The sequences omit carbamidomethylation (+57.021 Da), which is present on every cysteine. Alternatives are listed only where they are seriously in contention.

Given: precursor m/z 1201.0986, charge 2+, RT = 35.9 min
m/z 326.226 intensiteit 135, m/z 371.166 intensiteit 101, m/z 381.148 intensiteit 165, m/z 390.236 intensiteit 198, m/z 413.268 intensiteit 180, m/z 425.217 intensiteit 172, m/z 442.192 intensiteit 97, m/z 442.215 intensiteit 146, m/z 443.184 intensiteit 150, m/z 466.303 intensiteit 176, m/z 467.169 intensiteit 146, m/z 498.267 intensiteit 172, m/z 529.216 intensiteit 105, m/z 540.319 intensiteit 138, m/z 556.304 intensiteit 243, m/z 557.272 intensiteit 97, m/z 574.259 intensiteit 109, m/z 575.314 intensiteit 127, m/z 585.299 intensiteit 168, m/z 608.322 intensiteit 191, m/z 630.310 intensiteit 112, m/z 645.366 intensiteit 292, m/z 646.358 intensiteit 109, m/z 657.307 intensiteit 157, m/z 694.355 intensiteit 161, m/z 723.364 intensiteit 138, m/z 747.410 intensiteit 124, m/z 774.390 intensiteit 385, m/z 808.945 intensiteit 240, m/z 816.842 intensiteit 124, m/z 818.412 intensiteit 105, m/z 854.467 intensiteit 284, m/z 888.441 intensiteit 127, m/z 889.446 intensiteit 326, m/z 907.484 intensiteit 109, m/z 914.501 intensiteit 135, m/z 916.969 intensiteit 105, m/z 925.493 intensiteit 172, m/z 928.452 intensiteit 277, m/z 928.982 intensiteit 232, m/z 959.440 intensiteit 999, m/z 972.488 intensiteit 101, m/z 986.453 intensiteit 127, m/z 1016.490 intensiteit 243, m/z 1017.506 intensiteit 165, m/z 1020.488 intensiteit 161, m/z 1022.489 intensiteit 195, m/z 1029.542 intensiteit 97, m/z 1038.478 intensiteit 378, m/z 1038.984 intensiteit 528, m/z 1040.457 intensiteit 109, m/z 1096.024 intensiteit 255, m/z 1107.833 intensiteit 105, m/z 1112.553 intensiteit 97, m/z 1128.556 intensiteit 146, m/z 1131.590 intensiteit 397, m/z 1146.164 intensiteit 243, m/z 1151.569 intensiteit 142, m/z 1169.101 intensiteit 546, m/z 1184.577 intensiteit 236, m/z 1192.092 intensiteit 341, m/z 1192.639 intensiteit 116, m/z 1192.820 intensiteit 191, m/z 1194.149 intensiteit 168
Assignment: VIISAPSADAPM[Oxidation]FVMGVNHETAK
Confidence in the match: moderate, 75%
Other candidates: VIISAPSADAPMFVM[Oxidation]GVNHETAK [very weak, 15%]
The fragments leave the site open.
Precursor neutral mass: 2400.183 Da
Explained peaks, taking the likeliest candidate:
959.440: y18^2+
1169.101: p-CH4SO^2+
1038.984: y20^2+ M+1
1038.478: y20^2+
1192.092: p-H2O^2+
854.467: b9
413.268: b4
466.303: b5-H2O
925.493: b10
585.299: y5
381.148: internal-NHE
1151.569: y22^2+
986.453: y9
907.484: b10-H2O
442.192: internal-PSADA

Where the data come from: Biological source: Flavobacterium sp. F52. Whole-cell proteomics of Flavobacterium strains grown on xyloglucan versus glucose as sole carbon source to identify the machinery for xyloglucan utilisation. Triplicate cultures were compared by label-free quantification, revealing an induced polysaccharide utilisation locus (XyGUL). Conditions of this sample: material: whole cells; medium: minimal A medium with glucose. The protein sample was treated with trypsin for digestion. Data were collected on Orbitrap Fusion.